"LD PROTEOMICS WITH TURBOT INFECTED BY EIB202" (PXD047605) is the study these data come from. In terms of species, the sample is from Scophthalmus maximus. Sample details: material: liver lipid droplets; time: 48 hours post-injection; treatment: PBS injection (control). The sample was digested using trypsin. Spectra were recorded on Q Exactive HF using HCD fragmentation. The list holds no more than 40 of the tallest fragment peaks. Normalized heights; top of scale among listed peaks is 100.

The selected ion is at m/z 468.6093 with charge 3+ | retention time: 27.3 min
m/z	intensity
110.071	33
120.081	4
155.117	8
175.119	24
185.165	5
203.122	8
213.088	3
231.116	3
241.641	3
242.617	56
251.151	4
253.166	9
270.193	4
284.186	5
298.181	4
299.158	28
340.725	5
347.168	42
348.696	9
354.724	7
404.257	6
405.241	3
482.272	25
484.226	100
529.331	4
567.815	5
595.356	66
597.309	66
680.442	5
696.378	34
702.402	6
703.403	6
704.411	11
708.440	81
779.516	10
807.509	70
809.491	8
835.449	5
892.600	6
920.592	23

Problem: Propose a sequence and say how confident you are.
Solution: LRPDILVIHGDR (confident)

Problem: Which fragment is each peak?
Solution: y1 +R 175.119, y3 +GD 347.168, y4 +H 484.226, y4(2+) 242.617, y5 +I 597.309, y5(2+) 299.158, y6 +V 696.378, y6(2+) 348.696, y10(2+) 567.815, b2 +LR 270.193, b4 +PD 482.272, b4(2+) 241.641, b5 +I 595.356, b5(2+) 298.181, b6 +L 708.440, b6(2+) 354.724, b7 +V 807.509, b7(2+) 404.257, b8 +I 920.592, b9(2+) +H 529.331, b2-NH3 253.166, a6 680.442, a7 779.516, a8 892.600, int PD 213.088, int IH 251.151, immonium H 110.071

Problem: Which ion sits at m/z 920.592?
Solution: The peak at m/z 920.592 is the ion b8, which here means the first 8 residues (LRPDILVI), charge 1+.

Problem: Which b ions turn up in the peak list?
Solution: b2, b4, b5, b6, b7, b8 and b9.

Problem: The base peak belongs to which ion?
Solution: That's y4 at m/z 484.226, in other words the last 4 residues (HGDR), charge 1+.